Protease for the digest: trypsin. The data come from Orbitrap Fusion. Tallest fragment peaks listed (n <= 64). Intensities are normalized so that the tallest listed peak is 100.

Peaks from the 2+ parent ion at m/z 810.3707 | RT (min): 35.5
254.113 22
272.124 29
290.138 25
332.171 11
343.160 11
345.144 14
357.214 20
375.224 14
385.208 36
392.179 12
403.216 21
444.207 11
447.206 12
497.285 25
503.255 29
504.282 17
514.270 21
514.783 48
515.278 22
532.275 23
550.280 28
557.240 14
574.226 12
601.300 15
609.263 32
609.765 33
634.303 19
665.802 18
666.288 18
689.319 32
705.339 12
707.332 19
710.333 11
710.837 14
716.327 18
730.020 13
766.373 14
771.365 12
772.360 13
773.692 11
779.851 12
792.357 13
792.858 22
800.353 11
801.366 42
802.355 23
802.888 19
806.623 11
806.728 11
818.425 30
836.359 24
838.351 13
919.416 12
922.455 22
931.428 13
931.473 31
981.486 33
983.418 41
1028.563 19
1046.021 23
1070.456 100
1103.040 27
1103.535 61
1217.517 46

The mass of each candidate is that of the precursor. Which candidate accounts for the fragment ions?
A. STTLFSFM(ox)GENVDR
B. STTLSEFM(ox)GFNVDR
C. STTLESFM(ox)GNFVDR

Option A, STTLFSFM(ox)GENVDR. Ion types: b and y; matched: 12 for A, 8 for B and 7 for C.

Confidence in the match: 0.99
Labelled peaks: 272.124: b3-H2O; 343.160: int ENV; 375.224: a4; 385.208: b4-H2O; 403.216: b4; 503.255: y4; 532.275: b5-H2O; 550.280: b5; 609.263: y10 2+; 609.765: y10 2+ M+1; 665.802: y11 2+; 689.319: y6; 707.332: y12-H2O 2+; 716.327: y12 2+; 766.373: b7-H2O; 801.366: precursor-H2O 2+; 836.359: y7; 919.416: y8-CH4SO; 931.428: b8; 983.418: y8; 1070.456: y9; 1217.517: y10